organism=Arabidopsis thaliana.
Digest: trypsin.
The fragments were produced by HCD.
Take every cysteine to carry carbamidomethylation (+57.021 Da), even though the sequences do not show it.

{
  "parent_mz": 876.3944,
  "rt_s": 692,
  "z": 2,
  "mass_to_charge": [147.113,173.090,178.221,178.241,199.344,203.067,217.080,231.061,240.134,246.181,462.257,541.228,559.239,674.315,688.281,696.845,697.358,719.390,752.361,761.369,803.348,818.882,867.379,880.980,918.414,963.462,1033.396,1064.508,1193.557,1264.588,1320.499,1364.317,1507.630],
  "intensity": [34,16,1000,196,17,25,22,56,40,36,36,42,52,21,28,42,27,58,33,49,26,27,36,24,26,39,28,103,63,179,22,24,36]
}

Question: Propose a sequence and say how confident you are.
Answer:
1) DDEKAETEDKESEVK: 99%

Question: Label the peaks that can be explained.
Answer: 147.113 [y1]; 203.067 [a2]; 217.080 [ES internal]; 231.061 [b2]; 246.181 [y2]; 462.257 [y4]; 541.228 [b5-H2O]; 559.239 [b5]; 688.281 [b6]; 696.845 [y12^2]; 719.390 [y6]; 752.361 [y13-H2O^2]; 761.369 [y13^2]; 803.348 [b14^2]; 818.882 [y14^2]; 867.379 [parent-H2O^2]; 963.462 [y8]; 1033.396 [b9]; 1064.508 [y9]; 1193.557 [y10]; 1264.588 [y11]

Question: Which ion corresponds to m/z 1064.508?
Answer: Ion: y9. m/z: 1064.508. Corresponds to the last 9 residues (TEDKESEVK), charge 1+.

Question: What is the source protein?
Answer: DEK domain-containing chromatin-associated protein 3 (DEK3, Q9SUA1), residues 61 to 75 (shared; other genes: 3).